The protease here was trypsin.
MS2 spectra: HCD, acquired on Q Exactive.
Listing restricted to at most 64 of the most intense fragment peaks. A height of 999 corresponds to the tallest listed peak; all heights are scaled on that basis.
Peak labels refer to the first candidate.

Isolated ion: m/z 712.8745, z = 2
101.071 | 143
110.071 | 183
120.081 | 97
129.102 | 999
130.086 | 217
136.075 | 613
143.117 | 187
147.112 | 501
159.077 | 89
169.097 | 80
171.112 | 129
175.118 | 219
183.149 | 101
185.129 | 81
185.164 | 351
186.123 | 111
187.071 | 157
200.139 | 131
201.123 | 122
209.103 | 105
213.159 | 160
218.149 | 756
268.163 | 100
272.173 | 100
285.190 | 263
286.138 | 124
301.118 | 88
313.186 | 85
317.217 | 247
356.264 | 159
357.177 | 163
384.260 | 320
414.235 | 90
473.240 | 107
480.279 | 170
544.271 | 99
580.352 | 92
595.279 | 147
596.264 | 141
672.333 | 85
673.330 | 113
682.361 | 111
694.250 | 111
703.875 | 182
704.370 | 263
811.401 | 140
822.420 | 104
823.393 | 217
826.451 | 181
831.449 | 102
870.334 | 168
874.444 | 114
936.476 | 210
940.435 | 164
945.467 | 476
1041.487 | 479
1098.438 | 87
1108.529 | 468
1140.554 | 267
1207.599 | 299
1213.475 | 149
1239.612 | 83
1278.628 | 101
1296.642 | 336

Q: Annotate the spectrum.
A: [(129.102, "y1-H2O"), (130.086, "y1-NH3"), (136.075, "immonium Y"), (143.117, "internal VA-CO"), (147.112, "y1"), (169.097, "b2-NH3"), (171.112, "internal VA"), (186.123, "b2"), (200.139, "y2-H2O"), (201.123, "y2-NH3"), (218.149, "y2"), (268.163, "b3-NH3"), (285.190, "b3"), (317.217, "y3"), (356.264, "a4"), (384.260, "b4"), (473.240, "b9++"), (480.279, "y4"), (682.361, "y6"), (703.875, "parent-H2O++"), (811.401, "y7"), (940.435, "y8"), (945.467, "b9"), (1041.487, "y9"), (1108.529, "b10"), (1140.554, "y10"), (1207.599, "b11"), (1239.612, "y11"), (1278.628, "b12"), (1296.642, "y12")]

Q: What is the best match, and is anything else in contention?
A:
1. KGVVTEEMAYVAK: 99%